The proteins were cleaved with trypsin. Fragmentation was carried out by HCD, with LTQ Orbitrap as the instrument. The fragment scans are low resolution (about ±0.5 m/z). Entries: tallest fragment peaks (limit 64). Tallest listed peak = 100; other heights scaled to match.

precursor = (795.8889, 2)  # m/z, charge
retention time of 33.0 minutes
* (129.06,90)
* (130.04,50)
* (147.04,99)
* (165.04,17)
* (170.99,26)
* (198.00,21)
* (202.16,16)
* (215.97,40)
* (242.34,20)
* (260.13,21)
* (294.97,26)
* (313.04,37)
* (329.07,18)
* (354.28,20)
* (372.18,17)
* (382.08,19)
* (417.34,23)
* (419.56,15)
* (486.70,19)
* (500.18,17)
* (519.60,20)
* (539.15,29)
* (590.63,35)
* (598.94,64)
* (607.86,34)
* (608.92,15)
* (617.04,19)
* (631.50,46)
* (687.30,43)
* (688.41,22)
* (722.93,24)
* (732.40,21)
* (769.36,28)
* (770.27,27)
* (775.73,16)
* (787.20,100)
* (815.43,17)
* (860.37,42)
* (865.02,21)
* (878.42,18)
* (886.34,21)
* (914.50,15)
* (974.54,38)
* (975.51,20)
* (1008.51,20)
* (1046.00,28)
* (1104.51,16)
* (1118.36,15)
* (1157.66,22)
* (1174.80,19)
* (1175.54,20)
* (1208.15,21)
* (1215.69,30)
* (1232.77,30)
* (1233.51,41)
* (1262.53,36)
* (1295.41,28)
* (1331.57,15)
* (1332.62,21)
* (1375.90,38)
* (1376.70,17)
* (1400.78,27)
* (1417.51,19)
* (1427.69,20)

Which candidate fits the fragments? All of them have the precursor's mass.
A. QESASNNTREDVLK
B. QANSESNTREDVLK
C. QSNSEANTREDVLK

(C)
Compare the matched b and y ions: 9 for A, 8 for B and 15 for C.

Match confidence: 98%
Assigned peaks:
| m/z | ion |
|---|---|
| 129.06 | y1-18 |
| 147.04 | y1 |
| 198.00 | b2-18 |
| 215.97 | b2 |
| 242.34 | y2-18 |
| 260.13 | y2 |
| 313.04 | b3-17 |
| 417.34 | b4 |
| 617.04 | b6 or b11^2+ |
| 631.50 | y11^2+ |
| 722.93 | b13^2+ or y13-18^2+ |
| 787.20 | parent-18^2+ |
| 815.43 | b8-17 |
| 860.37 | y7 |
| 974.54 | y8 |
| 975.51 | y8 isotope |
| 1157.66 | y10-17 |
| 1174.80 | y10 |
| 1232.77 | b11 |
| 1331.57 | b12 |
| 1375.90 | y12 |
| 1427.69 | b13-17 |